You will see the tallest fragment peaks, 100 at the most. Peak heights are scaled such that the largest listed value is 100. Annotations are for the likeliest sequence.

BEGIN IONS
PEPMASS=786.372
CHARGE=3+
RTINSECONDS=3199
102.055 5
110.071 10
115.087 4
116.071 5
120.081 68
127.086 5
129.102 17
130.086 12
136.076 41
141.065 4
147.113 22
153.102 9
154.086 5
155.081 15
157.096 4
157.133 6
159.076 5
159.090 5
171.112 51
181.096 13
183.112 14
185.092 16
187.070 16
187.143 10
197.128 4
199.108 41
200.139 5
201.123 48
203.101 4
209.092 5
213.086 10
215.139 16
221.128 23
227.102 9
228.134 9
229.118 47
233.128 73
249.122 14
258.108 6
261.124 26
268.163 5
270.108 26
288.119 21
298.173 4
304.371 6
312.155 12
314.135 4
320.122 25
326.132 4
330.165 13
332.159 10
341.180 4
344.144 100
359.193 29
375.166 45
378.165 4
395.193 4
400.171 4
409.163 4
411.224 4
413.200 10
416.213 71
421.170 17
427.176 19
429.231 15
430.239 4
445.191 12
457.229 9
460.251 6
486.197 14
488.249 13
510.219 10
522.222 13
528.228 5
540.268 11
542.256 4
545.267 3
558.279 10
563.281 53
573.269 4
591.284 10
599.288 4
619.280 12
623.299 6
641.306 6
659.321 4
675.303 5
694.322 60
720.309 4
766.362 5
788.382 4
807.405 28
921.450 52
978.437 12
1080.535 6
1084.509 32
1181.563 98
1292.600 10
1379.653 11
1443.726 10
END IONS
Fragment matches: no ion series assigned
Candidate sequences: no peptide assigned

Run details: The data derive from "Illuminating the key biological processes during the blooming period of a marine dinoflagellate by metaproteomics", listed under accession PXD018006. Species sampled: Prorocentrum donghaiense. Sample conditions: material: cells (field phytoplankton); setting: coastal sea, dinoflagellate bloom area; extract: tryptic peptides, high-pH reversed-phase fraction. Protease used: trypsin. The fragmentation method was HCD, and the measurements were made on Q Exactive HF.